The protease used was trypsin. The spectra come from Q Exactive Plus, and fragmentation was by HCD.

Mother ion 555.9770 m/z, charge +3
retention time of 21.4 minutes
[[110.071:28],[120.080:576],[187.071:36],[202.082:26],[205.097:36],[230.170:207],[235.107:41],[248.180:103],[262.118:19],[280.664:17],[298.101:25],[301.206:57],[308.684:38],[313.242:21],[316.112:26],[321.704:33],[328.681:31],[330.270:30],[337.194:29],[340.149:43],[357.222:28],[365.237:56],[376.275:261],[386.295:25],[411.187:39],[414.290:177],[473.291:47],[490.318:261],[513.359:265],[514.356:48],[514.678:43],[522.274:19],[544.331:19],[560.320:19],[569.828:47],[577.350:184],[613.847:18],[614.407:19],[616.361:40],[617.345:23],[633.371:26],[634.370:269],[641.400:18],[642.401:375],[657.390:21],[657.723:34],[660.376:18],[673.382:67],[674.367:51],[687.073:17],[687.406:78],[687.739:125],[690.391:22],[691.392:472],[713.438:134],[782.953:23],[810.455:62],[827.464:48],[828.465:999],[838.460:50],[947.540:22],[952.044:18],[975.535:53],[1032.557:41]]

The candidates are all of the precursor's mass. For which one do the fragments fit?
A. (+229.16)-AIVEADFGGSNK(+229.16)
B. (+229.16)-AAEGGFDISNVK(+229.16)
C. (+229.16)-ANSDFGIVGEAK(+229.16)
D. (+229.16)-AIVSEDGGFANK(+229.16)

A
Matching the b and y ions to the spectrum gives 14 for A, 2 for B, 3 for C and 5 for D.

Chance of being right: 0.99
Assignments: 828.465 is b(6), 120.080 is imm(F), 691.392 is y(5), 642.401 is b(4), 634.370 is y(4), 513.359 is b(3), 376.275 is y(1), 490.318 is y(2), 230.170 is whole tag, 577.350 is y(3), 414.290 is b(2), 713.438 is b(5), 673.382 is y(5)-H2O, 810.455 is b(6)-H2O, 301.206 is b(1), 975.535 is b(7), 674.367 is y(5)-NH3, 838.460 is y(6), 473.291 is y(2)-NH3, 1032.557 is b(8), 616.361 is y(4)-H2O, 308.684 is y(4)-H2O^2+, 187.071 is internal-AD, 205.097 is internal-FG, 337.194 is y(5)-H2O^2+, 316.112 is internal-EAD, 202.082 is internal-SN, 386.295 is a(2), 298.101 is internal-EAD-H2O, 617.345 is y(4)-NH3, 947.540 is a(7), 614.407 is a(4), 560.320 is y(3)-NH3, 262.118 is internal-FGG, 280.664 is y(3)-NH3^2+